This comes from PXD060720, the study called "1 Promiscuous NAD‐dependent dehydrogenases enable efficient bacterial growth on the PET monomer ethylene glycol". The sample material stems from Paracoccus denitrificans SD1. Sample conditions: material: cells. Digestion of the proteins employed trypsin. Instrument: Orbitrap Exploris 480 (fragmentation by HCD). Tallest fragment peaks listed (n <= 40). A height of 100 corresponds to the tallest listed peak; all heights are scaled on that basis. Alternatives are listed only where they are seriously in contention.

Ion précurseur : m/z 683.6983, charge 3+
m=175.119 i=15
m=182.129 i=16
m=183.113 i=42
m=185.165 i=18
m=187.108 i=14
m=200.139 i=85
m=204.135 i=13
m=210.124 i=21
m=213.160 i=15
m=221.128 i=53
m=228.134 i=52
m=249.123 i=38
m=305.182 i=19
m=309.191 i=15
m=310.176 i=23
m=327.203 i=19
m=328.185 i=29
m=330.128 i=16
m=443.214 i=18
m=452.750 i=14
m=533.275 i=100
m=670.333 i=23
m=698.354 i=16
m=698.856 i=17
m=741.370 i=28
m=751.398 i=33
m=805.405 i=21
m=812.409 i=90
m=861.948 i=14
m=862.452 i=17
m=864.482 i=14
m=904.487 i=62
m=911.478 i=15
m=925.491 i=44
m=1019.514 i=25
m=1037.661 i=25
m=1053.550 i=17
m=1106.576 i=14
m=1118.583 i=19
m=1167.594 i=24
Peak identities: y2 = 204.135, y3 = 305.182, y5 = 533.275, y6 = 670.333, y7 = 741.370, y8 = 812.409, y9 = 925.491, y10 = 1053.550, y11 = 1167.594, y13^2 = 698.354, y15^2 = 805.405, y16^2 = 861.948, y17^2 = 911.478, b2 = 228.134, b3 = 327.203, y2-17 = 187.108, b2-18 = 210.124, b3-18 = 309.191, b3-17 = 310.176, b7-18 = 751.398, b8-18 = 864.482, b10-18 = 1106.576, a2 = 200.139, int(VL-28) = 185.165, int(VL) = 213.160, int(VLD) = 328.185, int(DVD) = 330.128, int(LDVD) = 443.214, y13^2 13C = 698.856, y16^2 13C = 862.452
Best hit: QVVLDVDLNQIAAHPMTGK
Probability: 0.99
Runners-up: none
Mods: none
Molecular formula: C89H149N25O28S
Monoisotopic mass: 2048.0725 Da
Matched intensity: 73%
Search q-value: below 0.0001
Protein: YceI family protein (Pden_0892, A1B0F9)
Protein's organism: Paracoccus denitrificans
Residues the ladder does not order: Q1-V2, D5-V6, D7-L8, P15-M16, G18-K19